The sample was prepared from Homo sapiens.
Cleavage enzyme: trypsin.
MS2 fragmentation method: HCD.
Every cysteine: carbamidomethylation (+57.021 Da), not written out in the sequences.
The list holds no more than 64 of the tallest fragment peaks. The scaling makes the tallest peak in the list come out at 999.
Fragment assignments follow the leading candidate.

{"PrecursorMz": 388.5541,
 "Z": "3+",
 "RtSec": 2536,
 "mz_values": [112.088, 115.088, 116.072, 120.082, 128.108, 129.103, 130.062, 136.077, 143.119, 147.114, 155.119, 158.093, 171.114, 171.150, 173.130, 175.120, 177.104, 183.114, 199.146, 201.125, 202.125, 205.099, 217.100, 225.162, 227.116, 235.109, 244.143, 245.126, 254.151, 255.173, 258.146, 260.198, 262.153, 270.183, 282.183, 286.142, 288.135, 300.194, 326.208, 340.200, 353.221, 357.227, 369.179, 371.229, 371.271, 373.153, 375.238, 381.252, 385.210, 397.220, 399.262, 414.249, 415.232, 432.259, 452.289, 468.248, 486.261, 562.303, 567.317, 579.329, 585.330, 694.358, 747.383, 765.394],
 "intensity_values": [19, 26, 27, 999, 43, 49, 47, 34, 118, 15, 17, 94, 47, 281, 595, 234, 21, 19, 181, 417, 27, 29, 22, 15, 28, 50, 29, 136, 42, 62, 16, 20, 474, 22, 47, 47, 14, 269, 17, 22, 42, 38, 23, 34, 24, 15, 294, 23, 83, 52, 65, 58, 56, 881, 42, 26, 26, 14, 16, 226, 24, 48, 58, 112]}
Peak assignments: 112.088 is imm R-NH3 | 120.082 is imm F | 143.119 is internal-VA-CO | 158.093 is y1-NH3 | 171.114 is internal-VA | 171.150 is internal-VV-CO | 173.130 is a2 | 175.120 is y1 | 177.104 is internal-FG-CO | 183.114 is b2-H2O | 199.146 is internal-VV | 201.125 is b2 | 205.099 is internal-FG | 244.143 is y2-H2O | 245.126 is y2-NH3 | 258.146 is internal-GLS | 262.153 is y2 | 270.183 is internal-VVA | 282.183 is b3-H2O | 286.142 is internal-VAD | 300.194 is b3 | 357.227 is y3-H2O | 375.238 is y3 | 381.252 is b4-H2O | 385.210 is internal-VVAD | 399.262 is b4 | 414.249 is y4-H2O | 415.232 is y4-NH3 | 432.259 is y4 | 452.289 is b5-H2O | 562.303 is y5-NH3 | 567.317 is b6-H2O | 579.329 is y5 | 585.330 is b6 | 694.358 is y6 | 747.383 is y7-H2O | 765.394 is y7
Top candidate: TVVVADFGLSR
Certainty: 0.99
Competing matches: none found
Formula: C52H86N14O16
Monoisotopic mass: 1162.6346 Da
Precursor error: +5.0 ppm
Explained intensity: 88%
Cleavages seen: 9 of 10
Source protein: LIM domain kinase 2 (LIMK2, P53671)
Position in protein: 464-474